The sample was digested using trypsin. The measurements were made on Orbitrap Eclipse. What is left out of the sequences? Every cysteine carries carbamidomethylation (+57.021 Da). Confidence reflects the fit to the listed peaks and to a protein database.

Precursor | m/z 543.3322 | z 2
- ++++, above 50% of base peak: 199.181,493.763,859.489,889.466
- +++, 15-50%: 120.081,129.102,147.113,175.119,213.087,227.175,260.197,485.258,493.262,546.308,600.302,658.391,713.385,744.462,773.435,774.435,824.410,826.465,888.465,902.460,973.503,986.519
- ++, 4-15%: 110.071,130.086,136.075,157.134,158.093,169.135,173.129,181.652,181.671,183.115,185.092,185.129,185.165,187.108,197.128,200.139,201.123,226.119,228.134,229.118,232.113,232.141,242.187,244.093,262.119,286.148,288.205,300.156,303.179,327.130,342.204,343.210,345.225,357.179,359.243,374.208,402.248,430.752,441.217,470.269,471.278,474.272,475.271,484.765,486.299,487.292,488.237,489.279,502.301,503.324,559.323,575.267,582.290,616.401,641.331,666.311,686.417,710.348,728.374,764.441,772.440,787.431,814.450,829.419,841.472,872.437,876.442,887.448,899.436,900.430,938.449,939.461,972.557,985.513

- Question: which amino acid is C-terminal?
  Lysine, symbol K.

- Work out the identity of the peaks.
  147.113,y1 +K
260.197,y2 +L
503.324,y4 +KD
616.401,y5 +L
744.462,y7 +GA
859.489,y8 +D
227.175,b2 +LI
342.204,b3 +D
470.269,b5 +GA
826.465,b8 +LKD
129.102,y1-H2O
130.086,y1-NH3
242.187,y2-H2O
486.299,y4-NH3
841.472,y8-H2O
199.181,a2
244.093,DGA internal
357.179,IDGA internal

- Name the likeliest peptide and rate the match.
  LIDGALKDLK - 0.99
Probable second peptide in the scan: IADEVEAALR (2+), giving y1 175.119, b2 185.129, y2 288.205, b3 300.156, y3 359.243, y5 559.323, y6 658.391, y7 787.431, y8 902.460